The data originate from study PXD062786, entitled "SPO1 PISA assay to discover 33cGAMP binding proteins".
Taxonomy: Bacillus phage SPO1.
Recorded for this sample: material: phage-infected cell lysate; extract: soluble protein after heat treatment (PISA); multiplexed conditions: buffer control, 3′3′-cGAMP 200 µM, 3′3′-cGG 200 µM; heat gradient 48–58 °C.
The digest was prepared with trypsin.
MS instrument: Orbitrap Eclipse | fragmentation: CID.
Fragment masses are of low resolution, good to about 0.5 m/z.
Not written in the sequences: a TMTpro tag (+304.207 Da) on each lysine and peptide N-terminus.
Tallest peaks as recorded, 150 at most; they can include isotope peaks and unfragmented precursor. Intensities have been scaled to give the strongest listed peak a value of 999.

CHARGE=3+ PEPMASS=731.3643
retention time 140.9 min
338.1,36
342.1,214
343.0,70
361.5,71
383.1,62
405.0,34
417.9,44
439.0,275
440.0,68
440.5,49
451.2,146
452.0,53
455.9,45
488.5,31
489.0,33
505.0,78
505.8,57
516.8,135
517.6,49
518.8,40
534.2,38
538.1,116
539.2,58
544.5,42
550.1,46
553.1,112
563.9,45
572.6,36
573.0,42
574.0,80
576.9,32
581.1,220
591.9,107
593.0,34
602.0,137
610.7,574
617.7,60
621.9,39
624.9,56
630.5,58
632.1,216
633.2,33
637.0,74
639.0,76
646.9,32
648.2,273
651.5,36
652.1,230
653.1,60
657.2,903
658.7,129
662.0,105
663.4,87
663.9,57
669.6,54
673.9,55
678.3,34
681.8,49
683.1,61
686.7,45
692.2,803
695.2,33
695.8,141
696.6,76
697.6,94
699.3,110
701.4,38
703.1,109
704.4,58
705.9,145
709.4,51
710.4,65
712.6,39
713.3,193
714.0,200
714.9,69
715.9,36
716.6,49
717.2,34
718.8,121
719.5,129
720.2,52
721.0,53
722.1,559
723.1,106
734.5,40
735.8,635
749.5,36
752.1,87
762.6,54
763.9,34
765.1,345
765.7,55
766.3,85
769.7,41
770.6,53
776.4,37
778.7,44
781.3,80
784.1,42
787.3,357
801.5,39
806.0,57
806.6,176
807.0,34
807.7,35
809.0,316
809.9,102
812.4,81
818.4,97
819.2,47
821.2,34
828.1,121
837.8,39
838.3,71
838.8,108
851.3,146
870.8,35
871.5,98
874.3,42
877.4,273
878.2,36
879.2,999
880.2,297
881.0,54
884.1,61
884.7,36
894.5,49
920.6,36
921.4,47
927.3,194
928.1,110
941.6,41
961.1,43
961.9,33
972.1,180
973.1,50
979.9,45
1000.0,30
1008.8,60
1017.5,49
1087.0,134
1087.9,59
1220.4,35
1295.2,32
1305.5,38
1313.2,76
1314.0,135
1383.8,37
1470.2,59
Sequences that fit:
* AYLLNPEDYSPGETYR (prob. 99%)
Modified residues: only the fixed ones
Formula: C93[13C]7H147N21[15N]2O32
Theoretical neutral mass: 2191.0758 Da
Mass error: -2.2 ppm
Explained intensity: 47%
Bonds covered: 8 of 15
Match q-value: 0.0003
Measured neutral mass: 2191.071 Da
Stretches of unproven order: A1-L3, P6-E7, P11-E13, T14-R16
Matched peaks: 879.2 -> b5, 657.2 -> y11(2+), 692.2 -> b9(2+), 735.8 -> b10(2+), 610.7 -> b8(2+), 722.1 -> y6, 765.1 -> b4, 809.0 -> y7, 880.2 -> b5 iso1, 439.0 -> y3, 648.2 -> y11-18(2+), 877.4 -> b13(2+), 652.1 -> b3, 714.0 -> y12(2+), 972.1 -> y8, 851.3 -> a5, 1087.0 -> y9, 723.1 -> y6 iso1, 809.9 -> y7 iso1, 1313.2 -> y11, 440.0 -> y3 iso1, 653.1 -> b3 iso1, 1087.9 -> y9 iso1, 973.1 -> y8 iso1, 1220.4 -> b8